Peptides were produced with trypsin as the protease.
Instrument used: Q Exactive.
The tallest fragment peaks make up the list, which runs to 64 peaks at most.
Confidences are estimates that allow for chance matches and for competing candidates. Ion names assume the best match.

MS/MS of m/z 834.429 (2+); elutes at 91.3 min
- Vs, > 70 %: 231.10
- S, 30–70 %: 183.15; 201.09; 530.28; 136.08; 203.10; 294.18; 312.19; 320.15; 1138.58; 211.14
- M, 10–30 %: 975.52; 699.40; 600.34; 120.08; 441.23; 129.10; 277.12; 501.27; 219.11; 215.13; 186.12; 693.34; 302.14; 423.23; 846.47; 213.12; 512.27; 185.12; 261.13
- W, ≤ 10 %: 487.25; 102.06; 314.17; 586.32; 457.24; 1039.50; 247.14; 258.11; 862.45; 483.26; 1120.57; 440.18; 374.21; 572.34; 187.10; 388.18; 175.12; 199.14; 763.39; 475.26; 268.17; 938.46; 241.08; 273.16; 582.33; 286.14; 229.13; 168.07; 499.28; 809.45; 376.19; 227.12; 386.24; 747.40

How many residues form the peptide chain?
15 amino acid residues.

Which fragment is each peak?
102.06: immonium E
120.08: immonium F
136.08: immonium Y
273.16: internal SGK
294.18: internal PIT-H2O
302.14: y3-H2O
312.19: internal PIT
320.15: y3
374.21: internal YPI
376.19: internal VFE
386.24: b4
388.18: internal SGKD
440.18: internal FEY
441.23: internal PITE
475.26: internal VVFE
483.26: b5-H2O
501.27: b5
512.27: y5-H2O
530.28: y5
572.34: a6
582.33: b6-H2O
600.34: b6
693.34: y6
699.40: b7
846.47: b8
975.52: b9
1120.57: b10-H2O
1138.58: b10

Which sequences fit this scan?
- LSGKDVVFEYPITEA	confident, 99%

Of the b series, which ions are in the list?
b4, b5, b6, b7, b8, b9 and b10.

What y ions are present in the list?
y3, y5 and y6.